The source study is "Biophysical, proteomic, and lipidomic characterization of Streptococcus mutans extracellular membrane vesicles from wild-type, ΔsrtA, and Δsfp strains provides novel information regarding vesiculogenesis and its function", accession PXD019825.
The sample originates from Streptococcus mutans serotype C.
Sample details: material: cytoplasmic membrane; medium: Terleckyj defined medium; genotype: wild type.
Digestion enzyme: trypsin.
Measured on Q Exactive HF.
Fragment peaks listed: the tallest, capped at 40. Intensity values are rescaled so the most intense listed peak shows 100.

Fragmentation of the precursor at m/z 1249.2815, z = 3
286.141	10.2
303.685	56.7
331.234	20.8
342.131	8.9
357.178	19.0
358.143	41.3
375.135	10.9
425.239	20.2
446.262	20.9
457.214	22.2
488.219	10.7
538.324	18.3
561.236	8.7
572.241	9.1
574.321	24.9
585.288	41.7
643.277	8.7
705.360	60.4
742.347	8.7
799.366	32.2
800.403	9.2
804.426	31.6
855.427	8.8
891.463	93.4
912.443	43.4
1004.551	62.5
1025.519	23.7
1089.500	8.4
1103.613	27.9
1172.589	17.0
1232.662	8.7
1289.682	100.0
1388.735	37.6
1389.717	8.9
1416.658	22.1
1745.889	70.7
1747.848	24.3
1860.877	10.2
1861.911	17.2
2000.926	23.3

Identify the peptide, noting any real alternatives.
GLAMDPDVLLFDEPTSALDPEMVGEVLSVMQDLAK [98%]

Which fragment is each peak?
286.141 int PTS, 331.234 y3, 342.131 int DEP, 357.178 int QDL, 358.143 int PEM, 375.135 int MQD, 425.239 int PDVL, 446.262 y4, 457.214 int PEMV, 488.219 b5, 538.324 int PDVLL, 574.321 y5, 585.288 int PTSALD, 643.277 int PEMVGE, 705.360 y6, 799.366 b8, 804.426 y7, 891.463 y8, 912.443 b9, 1004.551 y9, 1025.519 b10, 1103.613 y10, 1172.589 b11, 1232.662 y11, 1289.682 y12, 1388.735 y13, 1416.658 b13, 1745.889 y16, 1860.877 y17, 2000.926 b19

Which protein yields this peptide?
Amino acid ABC transporter ATP-binding protein (IGS65_005115, A0AAX1K0P0), residues 154 to 188.

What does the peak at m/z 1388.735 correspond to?
Ion: y13. m/z: 1388.735. Corresponds to the last 13 residues (VGEVLSVMQDLAK), charge 1+.